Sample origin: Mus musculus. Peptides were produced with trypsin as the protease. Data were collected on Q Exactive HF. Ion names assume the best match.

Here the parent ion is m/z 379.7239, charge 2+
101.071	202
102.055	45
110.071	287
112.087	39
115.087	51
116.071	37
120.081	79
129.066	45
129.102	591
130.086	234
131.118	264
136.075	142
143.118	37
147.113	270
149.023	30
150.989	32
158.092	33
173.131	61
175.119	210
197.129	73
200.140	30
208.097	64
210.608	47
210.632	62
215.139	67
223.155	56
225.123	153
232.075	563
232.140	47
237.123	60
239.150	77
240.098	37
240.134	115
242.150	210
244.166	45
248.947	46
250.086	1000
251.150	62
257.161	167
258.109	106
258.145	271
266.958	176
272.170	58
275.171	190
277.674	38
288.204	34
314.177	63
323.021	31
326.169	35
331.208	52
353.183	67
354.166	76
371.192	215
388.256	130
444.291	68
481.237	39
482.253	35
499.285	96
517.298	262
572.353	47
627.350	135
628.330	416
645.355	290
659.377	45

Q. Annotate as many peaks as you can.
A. 147.113 (y1 +K), 275.171 (y2 +Q), 388.256 (y3 +L), 517.298 (y4 +E), 659.377 (y6 +AA), 242.150 (b3 +VAA), 371.192 (b4 +E), 129.102 (y1-H2O), 130.086 (y1-NH3), 257.161 (y2-H2O), 258.145 (y2-NH3), 499.285 (y4-H2O), 353.183 (b4-H2O), 143.118 (a2), 101.071 (Imm-Q), 102.055 (Imm-E)

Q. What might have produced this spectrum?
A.
- VAAELQK (confidence 95%)

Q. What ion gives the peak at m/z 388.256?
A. The ion at m/z 388.256 is y3, corresponding to the last 3 residues (LQK), charge 1+.

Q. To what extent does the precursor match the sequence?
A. That is an error of -0.2 ppm, since the calculated m/z is 379.7240.

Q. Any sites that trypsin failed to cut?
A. Missed cleavages: none.

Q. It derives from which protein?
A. Pseudouridylate synthase TRUB2, mitochondrial (Trub2, Q91WG3), residues 290 to 296.